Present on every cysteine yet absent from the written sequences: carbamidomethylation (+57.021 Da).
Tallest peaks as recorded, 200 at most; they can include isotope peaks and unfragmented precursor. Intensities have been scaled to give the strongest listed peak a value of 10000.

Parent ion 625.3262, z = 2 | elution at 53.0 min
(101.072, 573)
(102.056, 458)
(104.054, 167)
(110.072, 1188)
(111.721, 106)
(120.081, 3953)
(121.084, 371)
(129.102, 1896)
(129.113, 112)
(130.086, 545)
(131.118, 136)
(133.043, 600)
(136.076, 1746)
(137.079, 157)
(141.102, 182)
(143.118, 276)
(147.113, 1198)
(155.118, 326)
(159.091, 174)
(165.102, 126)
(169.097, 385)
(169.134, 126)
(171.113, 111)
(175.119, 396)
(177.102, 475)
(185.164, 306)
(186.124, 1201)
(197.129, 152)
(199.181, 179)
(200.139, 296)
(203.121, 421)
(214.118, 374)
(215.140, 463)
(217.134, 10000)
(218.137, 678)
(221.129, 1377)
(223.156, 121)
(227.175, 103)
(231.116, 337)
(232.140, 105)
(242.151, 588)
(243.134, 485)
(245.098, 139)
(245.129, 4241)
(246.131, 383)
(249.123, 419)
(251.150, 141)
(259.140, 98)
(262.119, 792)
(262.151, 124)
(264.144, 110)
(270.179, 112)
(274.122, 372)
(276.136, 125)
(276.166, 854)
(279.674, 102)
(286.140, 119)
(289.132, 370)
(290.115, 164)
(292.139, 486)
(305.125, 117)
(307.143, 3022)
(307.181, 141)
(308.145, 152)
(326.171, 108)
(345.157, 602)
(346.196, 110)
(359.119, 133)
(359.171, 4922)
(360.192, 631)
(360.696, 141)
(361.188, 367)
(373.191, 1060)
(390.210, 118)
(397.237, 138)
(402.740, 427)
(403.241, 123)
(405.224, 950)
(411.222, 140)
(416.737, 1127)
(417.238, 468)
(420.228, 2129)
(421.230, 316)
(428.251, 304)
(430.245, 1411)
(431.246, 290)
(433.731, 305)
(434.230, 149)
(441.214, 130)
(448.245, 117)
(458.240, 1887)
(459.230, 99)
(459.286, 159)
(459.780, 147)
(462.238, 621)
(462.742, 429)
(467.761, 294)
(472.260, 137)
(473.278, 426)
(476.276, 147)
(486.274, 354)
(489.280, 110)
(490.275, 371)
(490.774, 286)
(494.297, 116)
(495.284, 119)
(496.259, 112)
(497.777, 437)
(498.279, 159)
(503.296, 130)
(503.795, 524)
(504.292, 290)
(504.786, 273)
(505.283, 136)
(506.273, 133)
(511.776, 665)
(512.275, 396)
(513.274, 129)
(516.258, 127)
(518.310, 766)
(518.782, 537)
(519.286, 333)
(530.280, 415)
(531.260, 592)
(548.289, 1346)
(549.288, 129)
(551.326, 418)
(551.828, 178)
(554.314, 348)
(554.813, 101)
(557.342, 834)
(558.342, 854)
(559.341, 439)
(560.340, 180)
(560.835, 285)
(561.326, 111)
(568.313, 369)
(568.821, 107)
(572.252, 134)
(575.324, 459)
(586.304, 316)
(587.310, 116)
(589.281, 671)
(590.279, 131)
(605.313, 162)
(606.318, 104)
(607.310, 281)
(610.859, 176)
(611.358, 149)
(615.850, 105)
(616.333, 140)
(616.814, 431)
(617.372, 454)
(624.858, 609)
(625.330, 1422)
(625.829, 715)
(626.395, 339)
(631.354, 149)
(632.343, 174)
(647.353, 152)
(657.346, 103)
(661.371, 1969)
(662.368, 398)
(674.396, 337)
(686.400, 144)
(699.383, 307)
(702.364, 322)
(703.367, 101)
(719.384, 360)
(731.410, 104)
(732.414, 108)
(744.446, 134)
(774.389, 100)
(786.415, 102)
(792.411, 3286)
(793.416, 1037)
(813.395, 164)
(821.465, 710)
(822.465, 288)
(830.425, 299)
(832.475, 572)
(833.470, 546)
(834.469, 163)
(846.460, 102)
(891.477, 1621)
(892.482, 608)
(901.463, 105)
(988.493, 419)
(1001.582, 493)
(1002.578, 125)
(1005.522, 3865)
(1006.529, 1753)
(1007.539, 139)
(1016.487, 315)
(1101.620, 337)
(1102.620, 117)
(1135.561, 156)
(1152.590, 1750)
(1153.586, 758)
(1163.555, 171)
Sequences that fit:
1. PFNVMLQLCK | 99%
Modified residues: only the fixed ones
Elemental formula: C56H92N14O14S2
Precursor mass error: +1.6 ppm
Share of listed intensity explained: 61%
Cleavages seen: 9 of 9
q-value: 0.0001
Precursor neutral mass: 1248.638 Da
Order not fixed by the main ion series: none
Fragment annotation: 217.134 a2+, 359.171 b3+, 245.129 b2+, 120.081 imm(F), 1005.522 y8+, 792.411 y6+, 307.143 y2+, 420.228 y3+, 661.371 y5+, 129.102 y1-H2O+, 458.240 b4+, 1006.529 y8+ isotope, 1152.590 y9+, 891.477 y7+, 430.245 a4+, 548.289 y4+, 186.124 internal-NV-CO, 147.113 y1+, 373.191 internal-MLQ, 793.416 y6+ isotope, 262.119 internal-FN, 1153.586 y9+ isotope, 218.137 a2+ isotope, 589.281 b5+, 892.482 y7+ isotope, 345.157 internal-NVM, 133.043 imm(C(cam)), 531.260 y4-NH3+, 242.151 internal-LQ, 101.072 imm(Q), 130.086 y1-NH3+, 616.814 parent-NH3++, 203.121 internal-VM-CO, 988.493 y8-NH3+, 530.280 y4-H2O+, 662.368 y5+ isotope, 246.131 b2+ isotope, 214.118 internal-NV, 274.122 internal-LC, 121.084 imm(F) isotope, 289.132 y2-H2O+, 361.188 internal-FNV, 486.274 internal-MLQL, 231.116 internal-VM, 702.364 b6+, 421.230 y3+ isotope, 830.425 b7+, 431.246 a4+ isotope, 104.054 imm(M), 290.115 y2-NH3+, 813.395 b7-NH3+, 1135.561 y9-NH3+, 308.145 y2+ isotope, 1007.539 y8+ 2nd isotope, 472.260 internal-VMLQ, 572.252 b5-NH3+, 590.279 b5+ isotope, 441.214 b4-NH3+, 549.288 y4+ isotope, 703.367 b6+ isotope

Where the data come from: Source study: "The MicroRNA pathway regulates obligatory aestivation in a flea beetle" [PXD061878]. The material is from Psylliodes chrysocephalus. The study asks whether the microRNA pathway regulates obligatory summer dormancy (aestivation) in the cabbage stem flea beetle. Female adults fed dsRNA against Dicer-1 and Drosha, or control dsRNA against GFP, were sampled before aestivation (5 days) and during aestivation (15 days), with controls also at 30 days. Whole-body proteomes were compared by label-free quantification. For digestion, trypsin was used. For these measurements the instrument was Q Exactive and fragmentation was done by HCD.